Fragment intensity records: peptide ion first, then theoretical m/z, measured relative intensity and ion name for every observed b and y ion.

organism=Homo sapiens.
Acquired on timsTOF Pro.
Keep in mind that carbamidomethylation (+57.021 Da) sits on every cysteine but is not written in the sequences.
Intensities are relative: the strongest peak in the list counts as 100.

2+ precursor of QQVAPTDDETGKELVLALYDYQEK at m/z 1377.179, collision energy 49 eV
MZ 404.2140 INT 100 <y3>
MZ 567.2773 INT 77 <y4>
MZ 682.3043 INT 72 <y5>
MZ 740.3574 INT 87 <b7>
MZ 958.4517 INT 34 <y7>
MZ 1029.4888 INT 41 <y8>
MZ 1142.4960 INT 46 <b11>
MZ 1142.5729 INT 66 <y9>
MZ 1354.7253 INT 66 <y11>

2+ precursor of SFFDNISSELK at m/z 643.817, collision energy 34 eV
MZ 235.1077 INT 42 <b2>
MZ 260.1969 INT 24 <y2>
MZ 382.1761 INT 24 <b3>
MZ 389.2395 INT 26 <y3>
MZ 476.2715 INT 28 <y4>
MZ 497.2031 INT 4 <b4>
MZ 563.3035 INT 100 <y5>
MZ 611.2460 INT 19 <b5>
MZ 676.3876 INT 53 <y6>
MZ 724.3301 INT 19 <b6>
MZ 790.4305 INT 24 <y7>
MZ 811.3621 INT 21 <b7>
MZ 905.4575 INT 44 <y8>
MZ 1052.5259 INT 75 <y9>

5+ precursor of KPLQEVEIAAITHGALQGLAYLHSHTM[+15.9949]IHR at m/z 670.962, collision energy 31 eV
MZ 339.2391 INT 33 <b3>
MZ 348.2080 INT 37 <b6++>
MZ 412.7292 INT 59 <b7++>
MZ 449.2216 INT 47 <y7++>
MZ 467.2976 INT 25 <b4>
MZ 517.7510 INT 100 <y8++>
MZ 572.2973 INT 18 <y4>
MZ 574.2931 INT 85 <y9++>
MZ 596.3402 INT 44 <b5>
MZ 655.8248 INT 50 <y10++>
MZ 673.3450 INT 47 <y5>
MZ 691.3433 INT 66 <y11++>
MZ 695.4086 INT 14 <b6>
MZ 715.9037 INT 35 <b13++>
MZ 744.4145 INT 69 <b14++>
MZ 747.8854 INT 35 <y12++>
MZ 776.3961 INT 24 <y13++>
MZ 779.9330 INT 38 <b15++>
MZ 810.4039 INT 7 <y6>
MZ 824.4512 INT 33 <b7>
MZ 836.4750 INT 17 <b16++>
MZ 840.4254 INT 37 <y14++>
MZ 896.9674 INT 7 <y15++>
MZ 897.4360 INT 32 <y7>
MZ 900.5043 INT 35 <b17++>
MZ 929.0151 INT 60 <b18++>
MZ 937.5353 INT 32 <b8>
MZ 985.5571 INT 36 <b19++>
MZ 1021.0757 INT 45 <b20++>
MZ 1029.5261 INT 35 <y18++>
MZ 1034.4949 INT 29 <y8>
MZ 1147.5790 INT 28 <y9>
MZ 1293.7413 INT 15 <b12>
MZ 1310.6422 INT 38 <y10>

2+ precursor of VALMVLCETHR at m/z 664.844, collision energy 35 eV
MZ 284.1969 INT 58 <b3>
MZ 312.1779 INT 34 <y2>
MZ 413.2256 INT 36 <y3>
MZ 415.2374 INT 44 <b4>
MZ 514.3058 INT 52 <b5>
MZ 542.2681 INT 47 <y4>
MZ 702.2988 INT 77 <y5>
MZ 787.4205 INT 13 <b7>
MZ 815.3829 INT 100 <y6>
MZ 914.4512 INT 88 <y7>
MZ 916.4631 INT 8 <b8>
MZ 1017.5107 INT 6 <b9>
MZ 1045.4917 INT 29 <y8>
MZ 1154.5697 INT 14 <b10>
MZ 1158.5758 INT 25 <y9>
MZ 1229.6129 INT 37 <y10>

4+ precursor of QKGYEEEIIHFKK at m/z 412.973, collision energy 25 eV
MZ 275.2078 INT 57 <y2>
MZ 314.1823 INT 47 <b3>
MZ 422.2762 INT 23 <y3>
MZ 457.7766 INT 74 <y7++>
MZ 522.2979 INT 100 <y8++>
MZ 559.3351 INT 71 <y4>
MZ 606.2882 INT 25 <b5>
MZ 672.4191 INT 75 <y5>
MZ 785.5032 INT 28 <y6>
MZ 914.5458 INT 39 <y7>

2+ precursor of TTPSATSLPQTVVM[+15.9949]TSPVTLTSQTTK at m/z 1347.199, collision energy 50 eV
MZ 349.2082 INT 28 <y3>
MZ 387.1874 INT 41 <b4>
MZ 458.2245 INT 58 <b5>
MZ 477.2668 INT 39 <y4>
MZ 559.2722 INT 44 <b6>
MZ 564.2988 INT 26 <y5>
MZ 646.3043 INT 43 <b7>
MZ 665.3464 INT 50 <y6>
MZ 759.3883 INT 100 <b8>
MZ 778.4305 INT 45 <y7>
MZ 879.4782 INT 64 <y8>
MZ 984.4996 INT 30 <b10>
MZ 1075.5994 INT 27 <y10>
MZ 1085.5474 INT 23 <b11>
MZ 1162.6313 INT 57 <y11>
MZ 1184.6157 INT 9 <b12>
MZ 1283.6842 INT 43 <b13>

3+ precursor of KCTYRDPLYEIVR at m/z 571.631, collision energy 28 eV
MZ 289.1329 INT 53 <b2>
MZ 387.2714 INT 55 <y3>
MZ 390.1806 INT 42 <b3>
MZ 412.6896 INT 60 <b6++>
MZ 445.2607 INT 21 <y7++>
MZ 461.2160 INT 49 <b7++>
MZ 516.3140 INT 90 <y4>
MZ 517.7581 INT 35 <b8++>
MZ 553.2439 INT 41 <b4>
MZ 580.8248 INT 33 <y9++>
MZ 599.2897 INT 32 <b9++>
MZ 662.3564 INT 59 <y10++>
MZ 663.8110 INT 52 <b10++>
MZ 679.3774 INT 100 <y5>
MZ 709.3450 INT 22 <b5>
MZ 712.8802 INT 48 <y11++>
MZ 720.3530 INT 32 <b11++>
MZ 792.4614 INT 6 <y6>
MZ 792.8956 INT 84 <y12++>
MZ 824.3719 INT 13 <b6>
MZ 889.5142 INT 41 <y7>
MZ 921.4247 INT 28 <b7>
MZ 1004.5411 INT 52 <y8>

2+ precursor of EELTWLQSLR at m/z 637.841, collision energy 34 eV
MZ 259.0925 INT 29 <b2>
MZ 288.2030 INT 13 <y2>
MZ 372.1765 INT 14 <b3>
MZ 375.2350 INT 25 <y3>
MZ 473.2242 INT 22 <b4>
MZ 503.2936 INT 67 <y4>
MZ 616.3777 INT 100 <y5>
MZ 659.3035 INT 9 <b5>
MZ 802.4570 INT 66 <y6>
MZ 903.5047 INT 52 <y7>
MZ 1016.5887 INT 21 <y8>

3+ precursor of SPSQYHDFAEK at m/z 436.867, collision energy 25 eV
MZ 276.1554 INT 50 <y2>
MZ 347.1925 INT 24 <y3>
MZ 373.6770 INT 100 <y6++>
MZ 400.1827 INT 38 <b4>
MZ 494.2609 INT 88 <y4>
MZ 517.2224 INT 61 <b9++>
MZ 562.7540 INT 48 <y9++>
MZ 563.2460 INT 67 <b5>
MZ 609.2878 INT 42 <y5>
MZ 611.2804 INT 42 <y10++>
MZ 700.3049 INT 19 <b6>
MZ 746.3468 INT 40 <y6>
MZ 815.3318 INT 29 <b7>
MZ 909.4101 INT 66 <y7>
MZ 962.4003 INT 36 <b8>
MZ 1033.4374 INT 27 <b9>
MZ 1124.5007 INT 8 <y9>

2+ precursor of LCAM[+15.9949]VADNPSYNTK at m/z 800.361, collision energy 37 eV
MZ 248.1605 INT 45 <y2>
MZ 274.1220 INT 92 <b2>
MZ 345.1591 INT 47 <b3>
MZ 362.2034 INT 47 <y3>
MZ 492.1945 INT 100 <b4>
MZ 525.2667 INT 56 <y4>
MZ 591.2629 INT 48 <b5>
MZ 612.2988 INT 47 <y5>
MZ 662.3000 INT 52 <b6>
MZ 709.3515 INT 69 <y6>
MZ 777.3270 INT 51 <b7>
MZ 823.3945 INT 64 <y7>
MZ 891.3699 INT 49 <b8>
MZ 938.4214 INT 59 <y8>
MZ 988.4227 INT 40 <b9>
MZ 1009.4585 INT 86 <y9>
MZ 1108.5270 INT 85 <y10>
MZ 1255.5624 INT 36 <y11>
MZ 1326.5995 INT 39 <y12>

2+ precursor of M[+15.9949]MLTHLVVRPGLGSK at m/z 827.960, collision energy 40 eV
MZ 279.0832 INT 100 <b2>
MZ 392.1672 INT 47 <b3>
MZ 714.4257 INT 29 <y7>
MZ 743.3579 INT 13 <b6>
MZ 842.4263 INT 45 <b7>
MZ 912.5625 INT 41 <y9>
MZ 1025.6466 INT 49 <y10>
MZ 1162.7054 INT 100 <y11>